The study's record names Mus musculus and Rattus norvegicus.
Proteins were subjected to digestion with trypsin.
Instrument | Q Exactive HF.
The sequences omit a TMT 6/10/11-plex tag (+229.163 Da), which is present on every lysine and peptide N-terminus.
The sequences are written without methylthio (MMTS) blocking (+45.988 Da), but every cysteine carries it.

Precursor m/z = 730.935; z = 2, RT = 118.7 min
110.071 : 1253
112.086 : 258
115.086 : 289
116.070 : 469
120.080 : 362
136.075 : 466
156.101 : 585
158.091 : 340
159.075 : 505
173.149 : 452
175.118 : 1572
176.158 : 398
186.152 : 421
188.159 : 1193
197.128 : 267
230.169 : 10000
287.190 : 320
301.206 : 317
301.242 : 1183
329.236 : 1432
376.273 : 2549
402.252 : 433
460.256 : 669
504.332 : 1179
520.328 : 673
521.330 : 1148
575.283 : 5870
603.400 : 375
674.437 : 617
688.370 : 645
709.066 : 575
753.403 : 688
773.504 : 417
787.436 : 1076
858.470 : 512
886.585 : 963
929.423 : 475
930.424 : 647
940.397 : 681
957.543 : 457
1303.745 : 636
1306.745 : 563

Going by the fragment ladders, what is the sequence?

Precursor m/z = 730.935, charge = 2+, neutral mass = 1459.855 Da.

Reading the y ions from the C-terminus, with water plus a proton (19.018) as the start:
y1 376.273: +357.255 = K(+229.16)
y2 504.332: +128.059 = Q
y3 603.400: +99.068 = V
y4 674.437: +71.037 = A
y5 773.504: +99.067 = V
y6 886.585: +113.081 = L/I
Whole peptide (MH+) minus the last y ion: 574.28 = a stretch of undetermined residues

From a start of one proton (1.007), the b ions read from the N-terminal end:
b2 460.256: +459.249 = a gap (could be E + T, after taking off the terminal +229.16, in either order)
b3 575.283: +115.027 = D
b4 688.370: +113.087 = L/I
b5 787.436: +99.066 = V
b6 858.470: +71.034 = A
b7 957.543: +99.073 = V
Gap from the last b ion to MH+ - H2O: 485.31 = a gap (could be K(+229.16) + Q, in either order)

Sequence with mass gaps: <459.249>DLVAVQK. L is written for L/I.

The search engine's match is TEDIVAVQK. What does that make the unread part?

459.249 Da is [TMT6plex]-TE, whose residues add up to 459.253.
Whole peptide: calculated 1459.865 Da, measured 1459.855.

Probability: 99%
Explained peaks:
mz,ion
230.169,tag ion
376.273,y1
460.256,b2
504.332,y2
575.283,b3
603.400,y3
674.437,y4
688.370,b4
773.504,y5
787.436,b5
858.470,b6
886.585,y6
957.543,b7